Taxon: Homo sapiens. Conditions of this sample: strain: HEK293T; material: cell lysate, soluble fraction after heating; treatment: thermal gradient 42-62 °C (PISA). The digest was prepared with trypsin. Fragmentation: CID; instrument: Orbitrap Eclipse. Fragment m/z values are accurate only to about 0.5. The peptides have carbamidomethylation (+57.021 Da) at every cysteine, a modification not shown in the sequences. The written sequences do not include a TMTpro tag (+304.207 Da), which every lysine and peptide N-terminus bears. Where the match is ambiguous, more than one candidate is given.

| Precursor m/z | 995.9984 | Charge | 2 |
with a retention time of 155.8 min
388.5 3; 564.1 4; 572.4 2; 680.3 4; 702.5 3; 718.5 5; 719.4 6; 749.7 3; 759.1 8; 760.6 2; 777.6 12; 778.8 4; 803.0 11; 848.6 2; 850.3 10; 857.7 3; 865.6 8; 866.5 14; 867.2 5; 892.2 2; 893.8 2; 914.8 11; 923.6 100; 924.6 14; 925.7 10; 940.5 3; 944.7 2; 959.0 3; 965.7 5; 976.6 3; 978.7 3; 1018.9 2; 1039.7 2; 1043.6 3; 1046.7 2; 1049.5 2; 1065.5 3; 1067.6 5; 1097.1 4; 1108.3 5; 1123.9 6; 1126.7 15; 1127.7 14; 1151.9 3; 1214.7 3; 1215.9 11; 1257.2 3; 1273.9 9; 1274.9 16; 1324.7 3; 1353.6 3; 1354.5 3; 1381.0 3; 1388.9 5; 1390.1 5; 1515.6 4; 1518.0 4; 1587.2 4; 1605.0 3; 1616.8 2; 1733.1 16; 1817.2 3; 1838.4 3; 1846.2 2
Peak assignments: 388.5 y(3) +QIQ, 718.5 y(6) +DQS, 865.6 y(7) +F, 1067.6 y(9) +AM, 1214.7 y(10) +F, 777.6 b(5), 924.6 b(6) +F, 1126.7 b(8) +AM, 1273.9 b(9) +F, 1388.9 b(10) +D, 848.6 y(7)-NH3, 1049.5 y(9)-H2O, 760.6 b(5)-NH3, 749.7 a(5), 778.8 b(5) 13C, 925.7 b(6) 13C, 1390.1 b(10) 13C
Call: ATSNVFAMFDQSQIQ
Confidence: 99%
Elemental formula: C81[13C]7H136N20[15N]2O28S; Precursor mass error: +1.6 ppm; Matched intensity: 24%; Precursor neutral mass: 1989.982 Da; Peptide ends: one end was not made by the enzyme; Order not fixed by the main ion series: A1-V5, A7-M8, Q11-S12, Q13-Q15